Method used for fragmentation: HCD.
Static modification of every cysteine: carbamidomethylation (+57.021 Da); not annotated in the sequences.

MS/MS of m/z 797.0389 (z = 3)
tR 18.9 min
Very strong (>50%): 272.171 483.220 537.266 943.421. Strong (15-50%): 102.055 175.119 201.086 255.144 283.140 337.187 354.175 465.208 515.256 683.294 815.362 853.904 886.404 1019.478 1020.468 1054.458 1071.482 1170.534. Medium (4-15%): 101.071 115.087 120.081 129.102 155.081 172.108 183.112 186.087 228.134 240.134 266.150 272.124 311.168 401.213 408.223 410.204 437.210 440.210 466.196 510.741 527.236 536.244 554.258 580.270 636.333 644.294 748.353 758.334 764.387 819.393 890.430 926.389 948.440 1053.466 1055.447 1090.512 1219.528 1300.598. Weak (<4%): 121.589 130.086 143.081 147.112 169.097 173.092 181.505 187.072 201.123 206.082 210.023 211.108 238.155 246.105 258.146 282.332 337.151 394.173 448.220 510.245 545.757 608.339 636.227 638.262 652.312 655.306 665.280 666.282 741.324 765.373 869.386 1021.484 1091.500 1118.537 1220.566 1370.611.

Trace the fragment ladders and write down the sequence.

The uncharged mass of the precursor at m/z 797.0389 (3+) is 2388.095 Da.

y series, read from the C-terminus, beginning at water plus a proton (19.018):
y1 175.119: +156.101 = R
y2 272.171: +97.052 = P
y3 401.213: +129.042 = E
y4 515.256: +114.043 = N
y5 644.294: +129.038 = E
y6 758.334: +114.040 = N
y7 815.362: +57.028 = G
y8 886.404: +71.042 = A
y9 943.421: +57.017 = G
y10 1071.482: +128.061 = Q
y11 1170.534: +99.052 = V
y13 1370.611: +200.077 = possibly A + E (order not shown)
How far from the last y ion to MH+? 1018.49 = unidentified residues

The b ladder begins at 1.007 (a proton) and is read from the N-terminus:
b2 201.086: +200.079 = possibly A + E (order not shown)
b ion 483.220: +282.134 = unidentified residues
b ion 554.258: +71.038 = A
b ion 683.294: +129.036 = E
b ion 948.440: +265.146 = possibly H + K (order not shown)
b ion 1019.478: +71.038 = A
b ion 1090.512: +71.034 = A

From b 1090.512, y 1170.534 and the neutral mass: 129.06 = E

From these steps alone: [200.079][282.134]AE[265.146]AAEVQGAGNENEPR.

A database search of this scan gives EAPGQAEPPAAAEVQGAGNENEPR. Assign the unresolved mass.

200.079: EA, 200.080 by calculation
282.134: PGQ, 282.133 by calculation
265.146: PPA, 265.143 by calculation
Calculated mass 2388.094 Da; observed 2388.095 Da.

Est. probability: 0.99
What each peak is:
| m/z | ion |
|---|---|
| 101.071 | imm Q |
| 102.055 | a1 |
| 115.087 | int(AA-CO) |
| 143.081 | int(AA) |
| 155.081 | int(PG) |
| 169.097 | int(AP) |
| 173.092 | a2 |
| 175.119 | y1 |
| 186.087 | int(GQ) |
| 201.086 | b2 |
| 228.134 | int(VQ) |
| 240.134 | int(PAA) |
| 255.144 | y2-NH3 |
| 266.150 | int(PPA) |
| 272.124 | int(AAE) |
| 272.171 | y2 |
| 283.140 | int(PGQ) |
| 311.168 | int(PAAA) |
| 337.151 | b4-H2O |
| 337.187 | int(PPAA) |
| 354.175 | int(APGQ) |
| 401.213 | y3 |
| 408.223 | int(PPAAA) |
| 440.210 | int(PAAAE) |
| 465.208 | b5-H2O |
| 466.196 | b5-NH3 |
| 483.220 | b5 |
| 515.256 | y4 |
| 527.236 | y10-H2O^2 |
| 536.244 | y10^2 |
| 537.266 | int(PPAAAE) |
| 554.258 | b6 |
| 580.270 | int(PGQAEP) |
| 644.294 | y5 |
| 655.306 | a7 |
| 665.280 | b7-H2O |
| 683.294 | b7 |
| 741.324 | y6-NH3 |
| 758.334 | y6 |
| 815.362 | y7 |
| 853.904 | y17^2 |
| 886.404 | y8 |
| 926.389 | y9-NH3 |
| 943.421 | y9 |
| 948.440 | b10 |
| 1019.478 | b11 |
| 1053.466 | y10-H2O |
| 1054.458 | y10-NH3 |
| 1071.482 | y10 |
| 1090.512 | b12 |
| 1170.534 | y11 |
| 1300.598 | b14-H2O |
| 1370.611 | y13 |